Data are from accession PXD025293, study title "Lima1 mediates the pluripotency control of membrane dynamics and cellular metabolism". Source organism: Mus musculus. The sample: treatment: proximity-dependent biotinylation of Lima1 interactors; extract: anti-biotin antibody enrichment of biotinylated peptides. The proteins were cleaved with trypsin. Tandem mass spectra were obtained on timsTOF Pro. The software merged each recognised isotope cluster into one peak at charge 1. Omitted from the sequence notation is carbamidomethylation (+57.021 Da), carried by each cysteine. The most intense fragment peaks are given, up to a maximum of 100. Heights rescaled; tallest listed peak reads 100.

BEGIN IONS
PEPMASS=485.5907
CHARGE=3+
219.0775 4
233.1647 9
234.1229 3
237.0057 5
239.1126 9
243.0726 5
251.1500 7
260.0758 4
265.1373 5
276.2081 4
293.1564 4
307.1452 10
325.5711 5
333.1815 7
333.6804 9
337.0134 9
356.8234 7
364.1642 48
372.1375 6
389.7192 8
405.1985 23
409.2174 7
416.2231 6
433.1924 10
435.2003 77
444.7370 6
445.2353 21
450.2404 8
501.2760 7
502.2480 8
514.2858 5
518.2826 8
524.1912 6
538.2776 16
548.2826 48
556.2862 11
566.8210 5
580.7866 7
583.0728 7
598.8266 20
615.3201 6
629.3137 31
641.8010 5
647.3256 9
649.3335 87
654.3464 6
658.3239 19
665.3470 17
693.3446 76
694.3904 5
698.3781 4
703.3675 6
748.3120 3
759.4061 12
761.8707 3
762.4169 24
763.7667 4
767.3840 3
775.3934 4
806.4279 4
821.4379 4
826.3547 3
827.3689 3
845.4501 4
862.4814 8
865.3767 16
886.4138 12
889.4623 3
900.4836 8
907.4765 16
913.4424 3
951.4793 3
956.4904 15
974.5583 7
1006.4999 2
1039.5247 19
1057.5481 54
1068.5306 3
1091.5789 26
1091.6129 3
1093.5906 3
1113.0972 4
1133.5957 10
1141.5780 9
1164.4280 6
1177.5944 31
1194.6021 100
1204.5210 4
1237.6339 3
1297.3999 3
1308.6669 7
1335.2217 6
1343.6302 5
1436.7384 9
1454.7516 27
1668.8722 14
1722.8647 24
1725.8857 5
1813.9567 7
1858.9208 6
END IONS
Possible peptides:
#1 FLHTGHLTIAGCK: 99%
Molecular formula: C65H103N19O17S
Calculated monoisotopic mass: 1453.7500 Da
Error: +0.2 ppm
Matched intensity: 56%
Source protein: Cysteine--tRNA ligase, cytoplasmic (Cars1, Q9ER72)
Position in protein: 477-489
Species: Mus musculus
Observed mass: 1453.750 Da
Fragment ions: 233.1647 (a2), 239.1126 (internal HT), 251.1500 (internal LH), 307.1452 (y2), 364.1642 (y3), 409.2174 (internal LHTG), 433.1924 (internal HTGH), 435.2003 (y4), 445.2353 (b8-H2O²⁺), 450.2404 (y8²⁺), 538.2776 (b5-H2O), 548.2826 (y5), 556.2862 (b5), 649.3335 (y6), 654.3464 (y12²⁺), 665.3470 (a6), 693.3446 (b6), 762.4169 (y7), 806.4279 (b7), 889.4623 (b8-H2O), 907.4765 (b8), 956.4904 (y9), 1039.5247 (y10-H2O), 1057.5481 (y10), 1194.6021 (y11), 1454.7516 (prec)